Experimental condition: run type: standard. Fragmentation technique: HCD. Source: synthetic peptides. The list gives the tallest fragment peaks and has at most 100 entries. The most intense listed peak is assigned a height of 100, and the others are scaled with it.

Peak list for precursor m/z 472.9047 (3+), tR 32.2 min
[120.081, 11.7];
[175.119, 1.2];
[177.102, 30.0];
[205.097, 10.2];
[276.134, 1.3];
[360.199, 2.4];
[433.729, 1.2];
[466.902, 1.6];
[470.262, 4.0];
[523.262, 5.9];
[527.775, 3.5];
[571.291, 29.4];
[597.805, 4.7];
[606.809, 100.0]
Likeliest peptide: GFASDRFLYANR
Confidence: high, 99%
Close rivals: none found
Monoisotopic mass: 1415.6946 Da
Precursor mass error: -1.6 ppm
Explained intensity: 99%
Measured neutral mass: 1415.692 Da
Order not shown by the fragments: G1-F2, R6-L8, A10-N11
What each peak is: y1 175.119, y3 360.199, y4 523.262, y7^2+ 470.262, y8^2+ 527.775, y9^2+ 571.291, y10^2+ 606.809, b2 205.097, b3 276.134, y10-H2O^2+ 597.805, a2 177.102, prec-H2O^3+ 466.902, immonium F 120.081